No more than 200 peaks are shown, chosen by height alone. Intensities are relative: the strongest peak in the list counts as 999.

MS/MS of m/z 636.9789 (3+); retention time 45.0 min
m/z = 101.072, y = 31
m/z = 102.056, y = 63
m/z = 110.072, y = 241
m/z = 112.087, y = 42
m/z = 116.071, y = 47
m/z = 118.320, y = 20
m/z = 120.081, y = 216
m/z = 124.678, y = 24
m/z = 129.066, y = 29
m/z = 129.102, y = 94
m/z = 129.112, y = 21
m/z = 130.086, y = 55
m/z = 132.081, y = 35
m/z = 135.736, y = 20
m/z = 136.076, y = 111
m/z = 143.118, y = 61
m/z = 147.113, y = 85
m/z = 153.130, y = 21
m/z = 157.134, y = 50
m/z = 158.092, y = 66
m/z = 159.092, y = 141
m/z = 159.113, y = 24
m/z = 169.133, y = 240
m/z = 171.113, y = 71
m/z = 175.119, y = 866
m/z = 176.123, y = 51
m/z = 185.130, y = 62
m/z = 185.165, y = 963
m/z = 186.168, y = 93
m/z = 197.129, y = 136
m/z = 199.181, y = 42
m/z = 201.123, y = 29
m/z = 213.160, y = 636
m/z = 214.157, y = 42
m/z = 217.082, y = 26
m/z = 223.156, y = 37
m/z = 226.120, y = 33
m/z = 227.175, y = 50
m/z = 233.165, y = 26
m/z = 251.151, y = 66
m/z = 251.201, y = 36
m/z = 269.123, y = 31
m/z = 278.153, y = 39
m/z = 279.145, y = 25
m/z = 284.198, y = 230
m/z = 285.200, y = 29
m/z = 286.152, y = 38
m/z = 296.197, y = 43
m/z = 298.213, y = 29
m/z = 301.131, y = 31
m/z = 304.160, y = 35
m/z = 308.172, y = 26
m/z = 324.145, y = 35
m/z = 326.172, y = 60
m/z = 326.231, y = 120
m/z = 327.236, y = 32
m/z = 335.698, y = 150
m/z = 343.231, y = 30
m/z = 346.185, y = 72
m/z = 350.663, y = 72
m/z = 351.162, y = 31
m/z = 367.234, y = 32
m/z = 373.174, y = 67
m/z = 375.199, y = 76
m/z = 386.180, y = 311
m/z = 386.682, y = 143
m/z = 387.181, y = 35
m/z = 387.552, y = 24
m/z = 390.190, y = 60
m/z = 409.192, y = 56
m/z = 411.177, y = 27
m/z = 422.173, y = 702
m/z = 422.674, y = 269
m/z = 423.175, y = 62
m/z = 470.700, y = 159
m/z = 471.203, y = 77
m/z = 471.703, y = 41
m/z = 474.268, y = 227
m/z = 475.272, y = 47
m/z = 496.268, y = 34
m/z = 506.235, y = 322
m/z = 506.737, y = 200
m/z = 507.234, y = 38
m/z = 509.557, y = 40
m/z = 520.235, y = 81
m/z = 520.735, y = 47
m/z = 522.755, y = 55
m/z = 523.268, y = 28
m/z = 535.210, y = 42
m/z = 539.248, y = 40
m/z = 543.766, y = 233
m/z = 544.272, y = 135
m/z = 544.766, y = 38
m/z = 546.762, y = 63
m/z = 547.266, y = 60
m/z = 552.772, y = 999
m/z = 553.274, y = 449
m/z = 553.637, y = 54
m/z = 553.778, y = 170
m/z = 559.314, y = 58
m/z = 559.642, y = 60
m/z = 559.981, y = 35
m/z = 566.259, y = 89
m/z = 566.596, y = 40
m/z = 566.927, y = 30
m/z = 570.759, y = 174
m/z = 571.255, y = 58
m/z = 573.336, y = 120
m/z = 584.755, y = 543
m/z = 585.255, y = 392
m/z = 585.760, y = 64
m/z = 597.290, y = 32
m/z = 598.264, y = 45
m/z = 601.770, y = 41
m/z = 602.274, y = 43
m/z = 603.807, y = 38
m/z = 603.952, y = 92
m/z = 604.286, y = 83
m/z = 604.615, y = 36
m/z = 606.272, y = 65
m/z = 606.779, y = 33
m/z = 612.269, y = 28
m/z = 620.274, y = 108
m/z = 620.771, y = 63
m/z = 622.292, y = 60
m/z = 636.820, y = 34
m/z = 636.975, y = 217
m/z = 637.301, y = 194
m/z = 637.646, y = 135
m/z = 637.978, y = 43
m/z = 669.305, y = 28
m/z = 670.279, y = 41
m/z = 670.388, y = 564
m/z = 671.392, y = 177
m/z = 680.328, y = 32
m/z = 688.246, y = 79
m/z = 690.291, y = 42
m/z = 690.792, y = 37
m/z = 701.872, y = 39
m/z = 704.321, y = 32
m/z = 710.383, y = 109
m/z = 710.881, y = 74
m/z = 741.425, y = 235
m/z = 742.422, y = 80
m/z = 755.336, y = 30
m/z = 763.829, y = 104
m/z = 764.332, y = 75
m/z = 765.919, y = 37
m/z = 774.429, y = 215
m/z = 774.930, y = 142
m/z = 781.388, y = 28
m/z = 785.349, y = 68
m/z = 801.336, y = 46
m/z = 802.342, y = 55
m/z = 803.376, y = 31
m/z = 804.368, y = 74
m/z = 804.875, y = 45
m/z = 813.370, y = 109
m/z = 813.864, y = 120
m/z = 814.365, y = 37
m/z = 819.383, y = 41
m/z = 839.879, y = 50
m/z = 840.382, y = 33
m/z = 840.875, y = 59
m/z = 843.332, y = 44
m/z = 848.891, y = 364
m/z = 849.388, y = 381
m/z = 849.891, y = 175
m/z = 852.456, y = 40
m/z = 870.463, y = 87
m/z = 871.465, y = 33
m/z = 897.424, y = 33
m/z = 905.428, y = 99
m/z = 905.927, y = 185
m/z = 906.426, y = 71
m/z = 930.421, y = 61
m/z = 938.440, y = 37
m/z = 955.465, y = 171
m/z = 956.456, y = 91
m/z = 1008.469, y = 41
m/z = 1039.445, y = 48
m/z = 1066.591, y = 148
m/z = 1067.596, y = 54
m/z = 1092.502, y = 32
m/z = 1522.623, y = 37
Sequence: VLAVFC(+57.02)DPVEAPVVAER with a calcium ion in place of two protons (+37.947 Da); the site is not settled (90%)
Protein match: Kininogen (LOC106584303, A0A1S3PBB7) | Location: 128-144 | Neutral mass: 1907.915 Da
Peak assignments: 102.06 is immonium E, 112.09 is immonium R-17, 120.08 is immonium F, 129.11 is immonium R, 143.12 is internal AV-28, 157.13 is internal LA-28, 158.09 is y1-17, 169.13 is internal PV-28, 171.11 is internal AV, 175.12 is y1, 176.12 is y1+i, 185.13 is internal LA, 185.17 is a2, 186.17 is a2+i, 197.13 is internal PV, 213.16 is b2, 284.20 is b3, 285.20 is b3+i, 286.15 is y2-18, 296.20 is internal PVV, 304.16 is y2, 326.17 is internal PVE, 335.70 is y6(2+), 367.23 is internal APVV, 375.20 is y3, 474.27 is y4, 475.27 is y4+i, 566.26 is y15(3+), 566.60 is y15(3+)+i, 566.93 is y15(3+)+2i, 573.34 is y5, 601.77 is y11-17(2+), 602.27 is y11-17(2+)+i, 603.95 is y16(3+), 604.29 is y16(3+)+i, 636.98 is prec(3+), 670.39 is y6, 671.39 is y6+i, 741.43 is y7, 742.42 is y7+i, 763.83 is y13(2+), 764.33 is y13(2+)+i, 804.37 is y14-18(2+), 804.88 is y14-18(2+)+i, 813.37 is y14(2+), 839.88 is y15-18(2+), 840.38 is y15-18(2+)+i, 843.33 is b7, 848.89 is y15(2+), 849.39 is y15(2+)+i, 849.89 is y15(2+)+2i, 852.46 is y8-18, 870.46 is y8, 871.47 is y8+i, 905.43 is y16(2+), 905.93 is y16(2+)+i, 906.43 is y16(2+)+2i, 1066.59 is y10, 1067.60 is y10+i

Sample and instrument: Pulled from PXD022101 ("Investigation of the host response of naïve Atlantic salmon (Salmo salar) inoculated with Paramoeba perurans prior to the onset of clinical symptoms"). Sample source (organism): Salmo salar. Protease used: trypsin. Instrument and fragmentation method: Q Exactive, HCD.